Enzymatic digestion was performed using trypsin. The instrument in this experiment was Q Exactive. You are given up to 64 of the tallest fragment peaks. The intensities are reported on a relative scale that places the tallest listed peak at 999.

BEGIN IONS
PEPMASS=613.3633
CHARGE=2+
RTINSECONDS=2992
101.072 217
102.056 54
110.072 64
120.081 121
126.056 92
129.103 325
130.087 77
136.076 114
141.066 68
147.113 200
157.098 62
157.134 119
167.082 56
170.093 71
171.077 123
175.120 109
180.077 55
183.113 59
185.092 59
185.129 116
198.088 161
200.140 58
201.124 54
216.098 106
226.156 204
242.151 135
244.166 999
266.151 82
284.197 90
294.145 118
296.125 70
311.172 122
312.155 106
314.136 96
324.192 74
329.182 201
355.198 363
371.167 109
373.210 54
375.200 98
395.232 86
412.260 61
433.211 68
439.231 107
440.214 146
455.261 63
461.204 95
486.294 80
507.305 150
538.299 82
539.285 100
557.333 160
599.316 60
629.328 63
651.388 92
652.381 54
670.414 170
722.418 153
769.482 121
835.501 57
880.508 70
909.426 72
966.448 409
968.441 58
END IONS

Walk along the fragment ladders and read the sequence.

From precursor m/z 613.3633 and charge 2+, the neutral mass comes to 1224.712 Da.

From a start of water plus a proton (19.018), the y ions read from the C-terminal end:
y1 147.113: +128.095 = K
y2 244.166: +97.053 = P
y3 373.210: +129.044 = E
y4 486.294: +113.084 = L/I
y5 557.333: +71.039 = A
y6 670.414: +113.081 = L/I
y7 769.482: +99.068 = V
Remainder from the last y ion to MH+: 456.24 = a stretch of undetermined residues

Stepping through the b ions from the N-terminus, beginning from a proton (1.007):
b2 216.098: +215.091 = a gap that fits N + T, or Q + S (order open)
b3 329.182: +113.084 = L/I

Joining the ladders at b 329.182 and y 769.482: 128.06 = Q

Combined: <gap 215.091>LQVLALEPK. These steps give only the mass of each gap. Each L may be isoleucine.

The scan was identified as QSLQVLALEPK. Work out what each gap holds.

- QS: calculated 215.091, observed 215.091
Whole peptide: calculated 1224.708 Da, measured 1224.712.

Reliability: firm, 99%
Marked peaks:
101.072  a1
102.056  E immonium
129.103  y1-H2O
130.087  y1-NH3
147.113  y1
157.134  internal-LA-CO
183.113  internal-SL-H2O
185.129  internal-LA
198.088  b2-H2O
201.124  internal-SL
216.098  b2
226.156  y2-H2O
242.151  internal-LQ
244.166  y2
284.197  internal-VLA
311.172  b3-H2O
312.155  b3-NH3
329.182  b3
355.198  y3-H2O
373.210  y3
439.231  b4-H2O
440.214  b4-NH3
486.294  y4
538.299  b5-H2O
539.285  b5-NH3
557.333  y5
651.388  b6-H2O
670.414  y6
722.418  b7-H2O
769.482  y7
835.501  b8-H2O
880.508  y8-NH3